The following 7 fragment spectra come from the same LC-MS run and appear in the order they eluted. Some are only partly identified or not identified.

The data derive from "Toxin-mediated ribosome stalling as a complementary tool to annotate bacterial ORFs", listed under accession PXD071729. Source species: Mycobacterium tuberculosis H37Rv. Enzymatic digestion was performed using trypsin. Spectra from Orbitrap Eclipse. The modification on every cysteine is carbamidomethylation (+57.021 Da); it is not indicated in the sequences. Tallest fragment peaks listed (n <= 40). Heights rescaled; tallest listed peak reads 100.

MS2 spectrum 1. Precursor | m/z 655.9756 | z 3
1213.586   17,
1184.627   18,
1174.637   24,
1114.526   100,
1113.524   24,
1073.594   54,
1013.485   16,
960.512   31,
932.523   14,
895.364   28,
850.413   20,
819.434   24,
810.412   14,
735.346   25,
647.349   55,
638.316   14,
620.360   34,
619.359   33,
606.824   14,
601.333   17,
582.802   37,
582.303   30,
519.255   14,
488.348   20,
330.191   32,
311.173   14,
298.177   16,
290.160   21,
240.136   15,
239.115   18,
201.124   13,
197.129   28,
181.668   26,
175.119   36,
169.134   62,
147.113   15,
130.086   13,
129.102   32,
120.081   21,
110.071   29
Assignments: 175.119 = y1 | 895.364 = y7 | 519.255 = y4 | 311.173 = b3-H2O
Rank 1: AKEMTPAEVLCSESQER via the M+1 peak
Match confidence: low
Also possible: nothing close

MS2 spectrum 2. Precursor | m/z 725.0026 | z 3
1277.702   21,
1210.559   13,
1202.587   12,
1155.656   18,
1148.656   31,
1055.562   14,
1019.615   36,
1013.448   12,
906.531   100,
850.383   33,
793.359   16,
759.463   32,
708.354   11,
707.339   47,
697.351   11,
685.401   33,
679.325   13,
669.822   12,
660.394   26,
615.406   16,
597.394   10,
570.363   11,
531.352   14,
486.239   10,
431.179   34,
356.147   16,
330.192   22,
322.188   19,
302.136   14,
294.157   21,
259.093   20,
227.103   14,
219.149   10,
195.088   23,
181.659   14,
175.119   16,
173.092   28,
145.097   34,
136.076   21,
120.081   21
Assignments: 850.383 = y9 | 120.081 = immonium F | 136.076 = immonium Y | 322.188 = y2 | 793.359 = y8 | 175.119 = y1 | 679.325 = y6 | 1013.448 = y10 | 486.239 = b5-NH3
Rank 1: QGFLGMAVPEEYGGGGNADFR via the M+1 peak
Match confidence: high
Also possible: nothing close
Modifications: none
Chemical formula: C95H138N26O31S
Calculated mass: 2170.9742 Da
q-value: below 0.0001
Residues whose order the peaks leave open: Q1-E11, G16-D19

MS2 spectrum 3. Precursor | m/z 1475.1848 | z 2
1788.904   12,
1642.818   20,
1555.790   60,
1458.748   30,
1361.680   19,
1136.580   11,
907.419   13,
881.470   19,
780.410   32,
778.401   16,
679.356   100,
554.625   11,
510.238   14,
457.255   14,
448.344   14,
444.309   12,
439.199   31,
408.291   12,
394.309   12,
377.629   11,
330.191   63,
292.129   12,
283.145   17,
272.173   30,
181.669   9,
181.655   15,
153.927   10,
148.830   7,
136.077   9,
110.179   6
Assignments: 679.356 = y5 | 1555.790 = y13 | 780.410 = y6 | 439.199 = b3 | 272.173 = y2 | 1458.748 = y12 | 1642.818 = y14 | 1361.680 = y11 | 283.145 = a2 | 778.401 = y13²⁺ | 510.238 = b4 | 292.129 = int. YQ | 1136.580 = y9 | 136.077 = immonium Y
Rank 1: FYQASSSEMFGASPPPQNELTPFYPR via the M+1 peak
Match confidence: high
Also possible: nothing close
Modifications: none
Chemical formula: C135H190N32O41S
Calculated mass: 2947.3487 Da
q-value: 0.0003
Residues whose order the peaks leave open: F1-Q3, S5-A12, P16-Q17, N18-L20, P22-Y24, P25-R26

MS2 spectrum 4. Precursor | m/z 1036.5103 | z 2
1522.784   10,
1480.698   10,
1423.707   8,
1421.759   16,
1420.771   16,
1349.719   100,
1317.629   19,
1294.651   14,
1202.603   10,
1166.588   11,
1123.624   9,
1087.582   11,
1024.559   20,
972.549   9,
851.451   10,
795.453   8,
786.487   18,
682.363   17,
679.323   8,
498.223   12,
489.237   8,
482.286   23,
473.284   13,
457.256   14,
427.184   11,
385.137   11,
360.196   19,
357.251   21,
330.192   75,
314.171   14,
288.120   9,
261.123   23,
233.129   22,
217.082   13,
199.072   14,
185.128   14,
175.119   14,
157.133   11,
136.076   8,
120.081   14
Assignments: 1349.719 = y12 | 482.286 = y4 | 1024.559 = y9 | 682.363 = y6 | 1420.771 = y13 | 175.119 = y1 | 314.171 = int. LAE | 120.081 = immonium F | 385.137 = b4-H2O | 1123.624 = y10 | 795.453 = y7
Rank 1: ADSEFTAPEVTQLAEGLHR via the M+1 peak
Match confidence: high
Also possible: nothing close
Modifications: none
Chemical formula: C89H139N25O32
Calculated mass: 2070.0018 Da
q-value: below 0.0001
Residues whose order the peaks leave open: A1-T6, P8-E9, T11-Q12, A14-E15, G16-H18

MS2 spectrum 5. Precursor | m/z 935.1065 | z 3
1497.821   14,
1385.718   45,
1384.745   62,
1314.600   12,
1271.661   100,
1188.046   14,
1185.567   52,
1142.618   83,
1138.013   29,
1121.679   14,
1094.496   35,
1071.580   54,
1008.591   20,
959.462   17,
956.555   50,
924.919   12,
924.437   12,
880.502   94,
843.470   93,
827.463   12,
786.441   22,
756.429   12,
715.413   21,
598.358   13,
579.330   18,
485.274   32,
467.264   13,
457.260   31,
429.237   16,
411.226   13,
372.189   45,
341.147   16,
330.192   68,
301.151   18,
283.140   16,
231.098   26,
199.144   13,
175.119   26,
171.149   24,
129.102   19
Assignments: 1185.567 = y9 | 1094.496 = y18²⁺ | 1138.013 = y19²⁺ | 175.119 = y1 | 171.149 = a2 | 579.330 = y4 | 959.462 = y7 | 429.237 = b4 | 341.147 = int. PAGD | 199.144 = b2 | 411.226 = b4-H2O | 924.437 = y14²⁺ | 1314.600 = y10
Rank 1: VVTEVSPAGDFWEAEPEHQDYLQR via the M+1 peak
Match confidence: high
Also possible: nothing close
Modifications: none
Chemical formula: C125H180N32O42
Calculated mass: 2801.2933 Da
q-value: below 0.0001
Residues whose order the peaks leave open: T3-E4, P7-D10, F11-A14, P16-E17, H18-D20, Y21-Q23

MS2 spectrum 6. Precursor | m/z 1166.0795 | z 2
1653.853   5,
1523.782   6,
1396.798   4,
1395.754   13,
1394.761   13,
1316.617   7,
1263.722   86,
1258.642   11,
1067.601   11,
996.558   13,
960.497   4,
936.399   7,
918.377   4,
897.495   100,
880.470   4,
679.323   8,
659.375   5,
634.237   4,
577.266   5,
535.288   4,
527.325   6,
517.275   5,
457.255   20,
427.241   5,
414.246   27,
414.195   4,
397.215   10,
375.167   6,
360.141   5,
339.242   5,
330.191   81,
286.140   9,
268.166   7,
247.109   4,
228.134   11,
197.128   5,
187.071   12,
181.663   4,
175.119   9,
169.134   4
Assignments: 897.495 = y8 | 1263.722 = y12 | 414.246 = y4 | 1395.754 = y13 isotope | 1394.761 = y13 | 996.558 = y9 | 187.071 = b2 | 228.134 = int. VQ | 1067.601 = y10 | 397.215 = y4-NH3 | 286.140 = b3 | 175.119 = y1 | 936.399 = b8 | 268.166 = int. PVA | 527.325 = y5 | 197.128 = int. PV | 577.266 = b5 | 360.141 = int. TEE | 880.470 = y8-NH3 | 918.377 = b8-H2O | 414.195 = b4 | 169.134 = int. PV-CO
Rank 1: GEVQYTEEMPVAVPWSLPAAR via the M+1 peak
Match confidence: very high
Also possible: nothing close
Modifications: none
Chemical formula: C105H160N26O32S
Calculated mass: 2329.1413 Da
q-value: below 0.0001
Residues whose order the peaks leave open: G1-E2, T6-E8, P10-V11, P14-S16, P18-A20

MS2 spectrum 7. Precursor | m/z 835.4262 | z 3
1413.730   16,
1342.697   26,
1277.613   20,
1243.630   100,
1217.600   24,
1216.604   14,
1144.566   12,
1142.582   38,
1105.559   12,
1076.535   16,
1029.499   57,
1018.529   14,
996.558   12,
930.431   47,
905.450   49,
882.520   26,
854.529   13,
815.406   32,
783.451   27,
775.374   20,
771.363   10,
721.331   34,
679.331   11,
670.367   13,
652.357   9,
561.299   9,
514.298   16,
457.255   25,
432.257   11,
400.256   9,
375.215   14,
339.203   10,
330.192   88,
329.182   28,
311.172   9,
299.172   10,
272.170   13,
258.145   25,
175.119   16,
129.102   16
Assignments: 905.450 = y8 | 721.331 = y6 | 783.451 = b7 | 882.520 = b8 | 258.145 = int. ASV | 1277.613 = y12 | 175.119 = y1 | 375.215 = b3 | 1018.529 = y9 | 670.367 = b6 | 854.529 = a8 | 996.558 = b9 | 1105.559 = y10 | 432.257 = y4 | 561.299 = y5 | 652.357 = b6-H2O
Rank 1: RFAPPTLVNTEGDSLAICEASVR via the M+1 peak
Match confidence: very high
Also possible: nothing close
Modifications: only the fixed ones
Chemical formula: C107H175N31O36S
Calculated mass: 2502.2537 Da
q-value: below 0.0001
Residues whose order the peaks leave open: R1-A3, P4-T6, T10-E11, G12-D13, A16-I17, A20-V22